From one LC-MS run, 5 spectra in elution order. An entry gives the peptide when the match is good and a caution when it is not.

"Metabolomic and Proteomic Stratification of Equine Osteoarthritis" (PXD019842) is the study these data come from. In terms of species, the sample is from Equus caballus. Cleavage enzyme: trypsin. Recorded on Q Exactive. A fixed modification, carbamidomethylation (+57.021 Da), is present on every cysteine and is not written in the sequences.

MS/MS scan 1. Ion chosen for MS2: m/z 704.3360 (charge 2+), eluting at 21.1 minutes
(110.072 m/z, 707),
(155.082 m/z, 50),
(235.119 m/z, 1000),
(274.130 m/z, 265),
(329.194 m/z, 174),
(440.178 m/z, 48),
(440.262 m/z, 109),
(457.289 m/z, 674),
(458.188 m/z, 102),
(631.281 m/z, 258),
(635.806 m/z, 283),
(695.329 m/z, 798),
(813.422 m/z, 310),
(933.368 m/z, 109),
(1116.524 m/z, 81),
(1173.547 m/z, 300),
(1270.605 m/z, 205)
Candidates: {"HPGSSEPGSDGPRK": 0.90}
Peak identities:
Imm-H: 110.07
int PG: 155.08
b(2)+: 235.12
b(3)-H2O+: 274.13
y(4)-NH3+: 440.26
y(4)+: 457.29
int PGSSE: 458.19
b(13)++: 631.28
y(13)++: 635.81
p-H2O++: 695.33
y(8)+: 813.42
b(10)-H2O+: 933.37
y(11)+: 1116.52
y(12)+: 1173.55
y(13)+: 1270.61

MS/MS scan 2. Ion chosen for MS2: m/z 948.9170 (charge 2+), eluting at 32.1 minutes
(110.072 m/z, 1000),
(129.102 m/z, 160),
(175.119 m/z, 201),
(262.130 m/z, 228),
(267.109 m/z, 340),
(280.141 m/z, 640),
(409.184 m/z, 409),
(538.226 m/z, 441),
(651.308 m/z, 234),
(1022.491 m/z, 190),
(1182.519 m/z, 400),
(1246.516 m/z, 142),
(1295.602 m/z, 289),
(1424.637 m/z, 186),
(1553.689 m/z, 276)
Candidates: {"AAHEEICTTNEGVM(ox)YR": 0.90}
Peak identities:
Imm-H: 110.07
y(1)+: 175.12
b(3)-H2O+: 262.13
int HE: 267.11
b(3)+: 280.14
b(4)+: 409.18
b(5)+: 538.23
b(6)+: 651.31
y(9)-CH4SO+: 1022.49
y(10)-CH4SO+: 1182.52
y(10)+: 1246.52
y(11)-CH4SO+: 1295.60
y(13)-CH4SO+: 1553.69

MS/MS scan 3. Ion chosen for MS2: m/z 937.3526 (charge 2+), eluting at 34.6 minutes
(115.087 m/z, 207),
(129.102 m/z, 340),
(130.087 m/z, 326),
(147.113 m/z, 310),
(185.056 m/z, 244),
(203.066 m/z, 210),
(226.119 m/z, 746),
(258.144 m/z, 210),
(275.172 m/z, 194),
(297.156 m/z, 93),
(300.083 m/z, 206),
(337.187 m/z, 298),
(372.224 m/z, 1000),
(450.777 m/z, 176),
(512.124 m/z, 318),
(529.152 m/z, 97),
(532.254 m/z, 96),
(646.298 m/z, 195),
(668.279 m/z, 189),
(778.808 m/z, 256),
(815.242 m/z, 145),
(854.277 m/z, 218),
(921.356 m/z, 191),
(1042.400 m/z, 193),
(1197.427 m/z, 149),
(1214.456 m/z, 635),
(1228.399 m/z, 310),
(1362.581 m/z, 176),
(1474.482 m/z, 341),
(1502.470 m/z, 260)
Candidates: {"DSDGDGIGDVCDNCPQK, carrying a sodium ion in place of a proton (+21.982 Da) at an undetermined site": 0.90}
Peak identities:
y(1)-H2O+: 129.10
y(1)-NH3+: 130.09
y(1)+: 147.11
b(2)-H2O+: 185.06
b(2)+: 203.07
int PQ: 226.12
y(2)-NH3+: 258.14
y(2)+: 275.17
y(3)+: 372.22
b(5)+: 512.12
y(4)+: 532.25
y(5)+: 646.30
b(9)+: 854.28
y(7)+: 921.36
b(12)+: 1228.40
y(12)+: 1362.58
a(14)+: 1474.48
b(14)+: 1502.47

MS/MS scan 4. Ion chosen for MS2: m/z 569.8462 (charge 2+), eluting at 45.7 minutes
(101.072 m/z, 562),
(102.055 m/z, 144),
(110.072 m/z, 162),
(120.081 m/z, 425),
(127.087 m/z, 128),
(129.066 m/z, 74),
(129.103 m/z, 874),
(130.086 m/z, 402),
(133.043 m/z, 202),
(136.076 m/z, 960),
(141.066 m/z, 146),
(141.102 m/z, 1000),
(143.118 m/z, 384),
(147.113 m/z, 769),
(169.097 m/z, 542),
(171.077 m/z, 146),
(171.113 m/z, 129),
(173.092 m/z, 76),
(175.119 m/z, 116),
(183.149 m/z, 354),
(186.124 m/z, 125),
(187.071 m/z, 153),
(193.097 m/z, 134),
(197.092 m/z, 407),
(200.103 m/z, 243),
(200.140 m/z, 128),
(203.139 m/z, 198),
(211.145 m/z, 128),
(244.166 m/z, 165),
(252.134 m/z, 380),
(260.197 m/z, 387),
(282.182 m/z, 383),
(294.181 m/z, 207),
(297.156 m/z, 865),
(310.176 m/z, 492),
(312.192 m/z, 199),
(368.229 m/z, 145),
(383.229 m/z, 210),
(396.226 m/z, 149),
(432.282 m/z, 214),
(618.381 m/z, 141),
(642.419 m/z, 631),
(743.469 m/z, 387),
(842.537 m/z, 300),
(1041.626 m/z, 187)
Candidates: {"PAQVTPLTALK": 0.99}
Peak identities:
Imm-Q: 101.07
y(1)-H2O+: 129.10
y(1)-NH3+: 130.09
a(2)+: 141.10
y(1)+: 147.11
b(2)+: 169.10
int TA: 173.09
int PL-CO: 183.15
int AQ: 200.10
int PL: 211.15
y(2)+: 260.20
int TPL-H2O: 294.18
b(3)+: 297.16
int TPL: 312.19
a(4)+: 368.23
int PLTA: 383.23
b(4)+: 396.23
y(4)+: 432.28
y(6)+: 642.42
y(7)+: 743.47
y(8)+: 842.54
y(10)+: 1041.63

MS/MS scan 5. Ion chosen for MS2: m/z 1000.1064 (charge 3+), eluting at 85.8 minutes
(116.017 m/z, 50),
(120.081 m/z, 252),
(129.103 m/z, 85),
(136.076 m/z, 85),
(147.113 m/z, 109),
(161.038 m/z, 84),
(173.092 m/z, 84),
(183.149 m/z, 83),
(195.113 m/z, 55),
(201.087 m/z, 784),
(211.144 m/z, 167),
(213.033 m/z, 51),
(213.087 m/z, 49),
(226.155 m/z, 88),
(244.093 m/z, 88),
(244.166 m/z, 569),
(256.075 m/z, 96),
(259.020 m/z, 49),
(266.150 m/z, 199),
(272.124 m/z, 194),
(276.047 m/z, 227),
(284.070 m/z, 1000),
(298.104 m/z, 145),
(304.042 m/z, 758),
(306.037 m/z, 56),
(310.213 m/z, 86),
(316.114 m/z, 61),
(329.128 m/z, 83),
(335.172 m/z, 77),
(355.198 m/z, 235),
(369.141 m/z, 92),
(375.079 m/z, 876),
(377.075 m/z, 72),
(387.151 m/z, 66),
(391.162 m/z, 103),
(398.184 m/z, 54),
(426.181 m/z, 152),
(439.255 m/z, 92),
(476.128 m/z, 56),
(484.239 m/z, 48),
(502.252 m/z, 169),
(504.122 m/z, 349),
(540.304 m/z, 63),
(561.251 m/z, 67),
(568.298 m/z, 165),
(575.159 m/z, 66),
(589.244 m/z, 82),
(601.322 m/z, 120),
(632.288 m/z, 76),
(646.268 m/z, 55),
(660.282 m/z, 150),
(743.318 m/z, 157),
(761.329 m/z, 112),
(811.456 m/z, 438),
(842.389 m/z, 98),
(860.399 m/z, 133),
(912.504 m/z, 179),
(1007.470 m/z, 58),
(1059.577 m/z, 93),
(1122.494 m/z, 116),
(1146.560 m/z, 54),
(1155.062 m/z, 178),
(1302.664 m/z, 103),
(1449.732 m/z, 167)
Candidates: no confident match